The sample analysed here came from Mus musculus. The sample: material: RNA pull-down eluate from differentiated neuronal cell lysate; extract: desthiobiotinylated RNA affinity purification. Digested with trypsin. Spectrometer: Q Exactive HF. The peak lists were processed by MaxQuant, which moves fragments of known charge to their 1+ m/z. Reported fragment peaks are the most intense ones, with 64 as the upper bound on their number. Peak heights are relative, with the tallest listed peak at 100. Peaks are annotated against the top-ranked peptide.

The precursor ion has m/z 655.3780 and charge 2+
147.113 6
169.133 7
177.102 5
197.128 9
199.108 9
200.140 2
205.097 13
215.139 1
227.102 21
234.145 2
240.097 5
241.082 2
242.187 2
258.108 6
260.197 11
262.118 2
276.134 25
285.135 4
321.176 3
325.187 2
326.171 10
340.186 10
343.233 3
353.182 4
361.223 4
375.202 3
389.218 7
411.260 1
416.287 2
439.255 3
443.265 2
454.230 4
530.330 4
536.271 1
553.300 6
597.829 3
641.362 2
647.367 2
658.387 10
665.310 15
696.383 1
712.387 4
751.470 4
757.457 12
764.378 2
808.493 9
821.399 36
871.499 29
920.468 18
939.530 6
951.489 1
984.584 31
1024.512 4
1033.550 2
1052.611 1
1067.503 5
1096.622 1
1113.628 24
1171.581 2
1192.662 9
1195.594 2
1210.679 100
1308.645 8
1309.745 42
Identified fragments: 147.113 (y1); 169.133 (a2); 197.128 (b2); 199.108 (internal PE-CO); 227.102 (internal PE); 242.187 (y2-H2O); 260.197 (y2); 326.171 (b3); 340.186 (internal PEL); 411.260 (a4); 416.287 (y4); 439.255 (b4); 454.230 (internal PELN); 530.330 (y5); 536.271 (b5-NH3); 553.300 (b5); 641.362 (y6-NH3); 658.387 (y6); 757.457 (y7); 871.499 (y8); 951.489 (b9); 984.584 (y9); 1113.628 (y10); 1192.662 (y11-H2O); 1210.679 (y11); 1309.745 (prec)
Call: VPELNVQNGVLK
Probability: 0.99
Modifications: none; Chemical formula: C58H100N16O18; Calculated mass: 1308.7402 Da; Bonds covered: 11 of 11; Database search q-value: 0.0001; Protein: Splicing factor 3B subunit 1 (Sf3b1, Q99NB9); Position in protein: 1138-1149; Taxon: Mus musculus; Measured neutral mass: 1308.741 Da; Residues the ladder does not order: none